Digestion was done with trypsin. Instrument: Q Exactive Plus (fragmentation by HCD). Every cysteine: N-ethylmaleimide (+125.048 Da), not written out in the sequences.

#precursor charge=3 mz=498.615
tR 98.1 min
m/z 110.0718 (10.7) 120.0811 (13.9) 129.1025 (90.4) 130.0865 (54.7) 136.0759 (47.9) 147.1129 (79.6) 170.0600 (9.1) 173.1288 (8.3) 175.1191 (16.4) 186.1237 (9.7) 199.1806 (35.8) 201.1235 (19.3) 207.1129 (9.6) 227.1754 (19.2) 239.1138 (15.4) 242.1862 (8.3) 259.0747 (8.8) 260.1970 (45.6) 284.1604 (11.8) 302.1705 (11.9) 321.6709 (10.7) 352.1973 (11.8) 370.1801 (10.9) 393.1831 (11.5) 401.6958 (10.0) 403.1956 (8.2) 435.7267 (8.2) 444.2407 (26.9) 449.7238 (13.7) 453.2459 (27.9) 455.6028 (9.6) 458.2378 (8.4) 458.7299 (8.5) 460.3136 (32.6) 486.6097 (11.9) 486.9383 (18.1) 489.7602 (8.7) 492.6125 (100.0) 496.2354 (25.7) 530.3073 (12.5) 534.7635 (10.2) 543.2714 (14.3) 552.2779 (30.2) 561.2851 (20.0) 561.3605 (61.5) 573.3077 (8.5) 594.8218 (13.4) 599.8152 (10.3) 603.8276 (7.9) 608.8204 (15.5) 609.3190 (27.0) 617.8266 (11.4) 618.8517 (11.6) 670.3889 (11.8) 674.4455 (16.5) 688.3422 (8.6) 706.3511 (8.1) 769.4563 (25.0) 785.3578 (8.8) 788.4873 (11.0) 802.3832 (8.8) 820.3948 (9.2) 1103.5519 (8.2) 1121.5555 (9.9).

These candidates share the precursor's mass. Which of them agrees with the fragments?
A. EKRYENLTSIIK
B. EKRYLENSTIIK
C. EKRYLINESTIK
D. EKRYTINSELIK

The answer is A.

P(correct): 99%
Interpreted peaks: 147.1129 is y1 | 260.1970 is y2 | 460.3136 is y4 | 561.3605 is y5 | 674.4455 is y6 | 788.4873 is y7 | 618.8517 is y10++ | 455.6028 is y11+++ | 706.3511 is b5 | 820.3948 is b6 | 1121.5555 is b9 | 561.2851 is b9++ | 617.8266 is b10++ | 129.1025 is y1-H2O | 130.0865 is y1-NH3 | 242.1862 is y2-H2O | 688.3422 is b5-H2O | 802.3832 is b6-H2O | 401.6958 is b6-H2O++ | 458.2378 is b7-H2O++ | 458.7299 is b7-NH3++ | 1103.5519 is b9-H2O | 552.2779 is b9-H2O++ | 608.8204 is b10-H2O++ | 492.6125 is p-H2O+++ | 173.1288 is int(SI-CO) | 199.1806 is int(II-CO) | 201.1235 is int(SI) | 227.1754 is int(II) | 284.1604 is int(LTS-H2O) | 302.1705 is int(LTS) | 136.0759 is imm. Y